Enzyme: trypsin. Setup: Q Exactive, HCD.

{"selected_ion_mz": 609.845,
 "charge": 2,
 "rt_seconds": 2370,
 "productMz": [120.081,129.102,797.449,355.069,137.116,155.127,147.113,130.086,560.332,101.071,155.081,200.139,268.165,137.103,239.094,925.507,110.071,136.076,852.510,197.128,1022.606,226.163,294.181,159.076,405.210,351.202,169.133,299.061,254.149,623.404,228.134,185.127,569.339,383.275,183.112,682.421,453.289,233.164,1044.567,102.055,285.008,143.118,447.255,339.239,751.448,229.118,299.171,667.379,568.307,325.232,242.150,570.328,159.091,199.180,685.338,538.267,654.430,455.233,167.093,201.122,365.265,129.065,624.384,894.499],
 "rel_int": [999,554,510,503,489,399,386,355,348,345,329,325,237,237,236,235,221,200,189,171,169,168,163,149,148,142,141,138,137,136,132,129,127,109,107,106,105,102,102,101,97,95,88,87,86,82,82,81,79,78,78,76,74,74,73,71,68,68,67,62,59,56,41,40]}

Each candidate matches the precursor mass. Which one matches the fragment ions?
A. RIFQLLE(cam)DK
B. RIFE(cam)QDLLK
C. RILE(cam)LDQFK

It is C, RILE(cam)LDQFK.

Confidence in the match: 90%
Assignments: immonium F = 120.081, y1-H2O = 129.102, b6 = 797.449, y1 = 147.113, y1-NH3 = 130.086, immonium Q = 101.071, b7 = 925.507, y2 = 294.181, y3-NH3 = 405.210, b4 = 569.339, b3 = 383.275, b5 = 682.421, y8-H2O = 1044.567, a5 = 654.430, b3-H2O = 365.265